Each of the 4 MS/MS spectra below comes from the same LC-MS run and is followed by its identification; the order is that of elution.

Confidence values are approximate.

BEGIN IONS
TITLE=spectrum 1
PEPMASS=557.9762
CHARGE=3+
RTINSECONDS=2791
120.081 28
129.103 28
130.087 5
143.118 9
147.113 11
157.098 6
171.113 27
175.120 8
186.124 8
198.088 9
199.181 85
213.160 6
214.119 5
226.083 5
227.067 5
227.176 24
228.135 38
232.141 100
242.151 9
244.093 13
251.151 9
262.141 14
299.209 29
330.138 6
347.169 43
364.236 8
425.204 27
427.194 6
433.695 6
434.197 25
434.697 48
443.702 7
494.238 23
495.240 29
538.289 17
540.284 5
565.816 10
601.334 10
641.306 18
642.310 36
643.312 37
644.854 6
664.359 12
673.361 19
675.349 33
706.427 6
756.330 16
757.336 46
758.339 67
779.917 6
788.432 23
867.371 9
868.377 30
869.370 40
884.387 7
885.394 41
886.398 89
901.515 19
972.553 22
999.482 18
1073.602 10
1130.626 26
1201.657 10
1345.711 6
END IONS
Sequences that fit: {"LGGVGSAGTALLHIYDK": "99%"}
Chemical formula: C75H122N20O23; Monoisotopic mass: 1670.8992 Da; Source protein: von Willebrand factor A domain-containing protein 2 (VWA2, Q5GFL6)
Fragment annotation: y1-H2O at 129.103 | y1-NH3 at 130.087 | a2 at 143.118 | y1 at 147.113 | b2 at 171.113 | GGV internal at 214.119 | b3 at 228.135 | y2 at 262.141 | LLH internal at 364.236 | y3 at 425.204 | y4 at 538.289 | y10(2+) at 565.816 | y11(2+) at 601.334 | y12(2+) at 644.854 | y13-H2O(2+) at 664.359 | y13(2+) at 673.361 | y5 at 675.349 | y16(2+) at 779.917 | y6 at 788.432 | y7 at 901.515 | y8 at 972.553 | y9 at 1073.602 | y10 at 1130.626 | y11 at 1201.657 | y13 at 1345.711

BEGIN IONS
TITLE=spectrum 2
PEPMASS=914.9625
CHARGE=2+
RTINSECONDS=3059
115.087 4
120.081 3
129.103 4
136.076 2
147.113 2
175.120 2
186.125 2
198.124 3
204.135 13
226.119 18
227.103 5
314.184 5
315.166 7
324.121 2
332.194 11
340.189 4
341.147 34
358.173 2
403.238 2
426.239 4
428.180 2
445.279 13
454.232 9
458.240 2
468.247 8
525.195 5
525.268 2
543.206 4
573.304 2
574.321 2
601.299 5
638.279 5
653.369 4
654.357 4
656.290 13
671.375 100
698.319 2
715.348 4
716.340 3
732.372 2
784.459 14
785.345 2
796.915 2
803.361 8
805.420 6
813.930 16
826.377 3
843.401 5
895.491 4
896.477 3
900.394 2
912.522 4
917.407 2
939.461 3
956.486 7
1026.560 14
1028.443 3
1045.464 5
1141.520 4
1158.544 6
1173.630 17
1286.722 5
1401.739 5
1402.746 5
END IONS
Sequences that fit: {"SDPQDLFNQIPELQGK": "99%"}
Chemical formula: C80H125N21O28; Monoisotopic mass: 1827.9003 Da; Source protein: von Willebrand factor A domain-containing protein 2 (VWA2, Q5GFL6)
Fragment annotation: Imm-F at 120.081 | y1-H2O at 129.103 | y1 at 147.113 | y2-H2O at 186.125 | PQ-CO internal at 198.124 | y2 at 204.135 | PQ internal at 226.119 | PE internal at 227.103 | y3-H2O at 314.184 | y3-NH3 at 315.166 | y3 at 332.194 | IPE internal at 340.189 | DPQ internal at 341.147 | b4 at 428.180 | y4 at 445.279 | PQDL internal at 454.232 | QIPE internal at 468.247 | b5-H2O at 525.195 | PELQG internal at 525.268 | b5 at 543.206 | y5 at 574.321 | PQDLF internal at 601.299 | b6-H2O at 638.279 | y6-H2O at 653.369 | b6 at 656.290 | y6 at 671.375 | PQDLFN internal at 715.348 | y7 at 784.459 | b7-H2O at 785.345 | b7 at 803.361 | y14-NH3(2+) at 805.420 | y14(2+) at 813.930 | y8-NH3 at 895.491 | y8 at 912.522 | b8 at 917.407 | y9 at 1026.560 | b9-NH3 at 1028.443 | b9 at 1045.464 | b10-NH3 at 1141.520 | b10 at 1158.544 | y10 at 1173.630 | y11 at 1286.722 | y12 at 1401.739 | y12 M+1 at 1402.746

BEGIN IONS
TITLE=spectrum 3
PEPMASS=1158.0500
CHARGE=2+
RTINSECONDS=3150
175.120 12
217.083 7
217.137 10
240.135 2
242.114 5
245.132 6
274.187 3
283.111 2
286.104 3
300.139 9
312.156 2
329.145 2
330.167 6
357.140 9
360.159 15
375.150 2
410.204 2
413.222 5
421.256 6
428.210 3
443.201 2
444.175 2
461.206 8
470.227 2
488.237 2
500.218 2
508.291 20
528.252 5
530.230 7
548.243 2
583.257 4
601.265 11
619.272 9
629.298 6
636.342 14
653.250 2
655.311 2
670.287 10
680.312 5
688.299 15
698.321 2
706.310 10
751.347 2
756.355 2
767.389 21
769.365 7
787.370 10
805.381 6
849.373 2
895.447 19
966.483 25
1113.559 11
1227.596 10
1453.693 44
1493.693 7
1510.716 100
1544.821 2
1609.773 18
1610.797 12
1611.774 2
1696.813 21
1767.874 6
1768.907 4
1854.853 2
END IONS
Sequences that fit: {"MLDTSASVGPENFAQMQSFVR": "99%"}
Chemical formula: C99H155N27O33S2; Monoisotopic mass: 2314.0722 Da; Source protein: von Willebrand factor A domain-containing protein 2 (VWA2, Q5GFL6)
Fragment annotation: y1 at 175.120 | DT internal at 217.083 | a2 at 217.137 | b2 at 245.132 | y2 at 274.187 | LDT-H2O internal at 312.156 | LDT internal at 330.167 | b3 at 360.159 | DTSA internal at 375.150 | y3 at 421.256 | b4-H2O at 443.201 | b4 at 461.206 | y4 at 508.291 | b5-H2O at 530.230 | b5 at 548.243 | b6-H2O at 601.265 | b6 at 619.272 | y5 at 636.342 | b7-H2O at 688.299 | b7 at 706.310 | y6 at 767.389 | b8-H2O at 787.370 | b8 at 805.381 | y7 at 895.447 | y8 at 966.483 | y9 at 1113.559 | y10 at 1227.596 | y12 at 1453.693 | y13-NH3 at 1493.693 | y13 at 1510.716 | y14 at 1609.773 | y15 at 1696.813 | y16 at 1767.874

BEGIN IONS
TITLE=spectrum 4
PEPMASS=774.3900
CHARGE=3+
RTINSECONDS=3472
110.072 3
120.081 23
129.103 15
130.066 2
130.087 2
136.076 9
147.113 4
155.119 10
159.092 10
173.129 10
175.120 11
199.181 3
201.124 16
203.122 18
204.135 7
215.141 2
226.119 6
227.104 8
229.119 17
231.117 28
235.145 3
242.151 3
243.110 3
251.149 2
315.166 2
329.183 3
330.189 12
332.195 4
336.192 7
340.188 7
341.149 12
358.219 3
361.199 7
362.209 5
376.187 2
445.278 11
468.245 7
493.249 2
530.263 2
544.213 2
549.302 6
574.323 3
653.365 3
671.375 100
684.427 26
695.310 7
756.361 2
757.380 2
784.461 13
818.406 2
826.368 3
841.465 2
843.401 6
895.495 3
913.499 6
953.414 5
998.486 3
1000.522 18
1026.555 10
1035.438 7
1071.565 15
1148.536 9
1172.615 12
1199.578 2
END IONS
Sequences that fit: {"VMVYSDPQDLFNQIPELQGK": "99%"}
Chemical formula: C104H161N25O33S; Monoisotopic mass: 2320.1409 Da; Source protein: von Willebrand factor A domain-containing protein 2 (VWA2, Q5GFL6)
Fragment annotation: Imm-F at 120.081 | y1-H2O at 129.103 | y1-NH3 at 130.087 | Imm-Y at 136.076 | y1 at 147.113 | DL-CO internal at 201.124 | a2 at 203.122 | y2 at 204.135 | PQ internal at 226.119 | PE internal at 227.104 | DL internal at 229.119 | b2 at 231.117 | QI internal at 242.151 | NQ internal at 243.110 | y3-NH3 at 315.166 | b3 at 330.189 | y3 at 332.195 | y6(2+) at 336.192 | IPE internal at 340.188 | DPQ internal at 341.149 | DLF internal at 376.187 | y4 at 445.278 | QIPE internal at 468.245 | b4 at 493.249 | y5 at 574.323 | y6-H2O at 653.365 | y6 at 671.375 | b6 at 695.310 | y7 at 784.461 | y8-NH3 at 895.495 | y9 at 1026.555 | b9 at 1035.438 | b10 at 1148.536

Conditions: The sample was sourced from Homo sapiens. Which fragmentation method? HCD.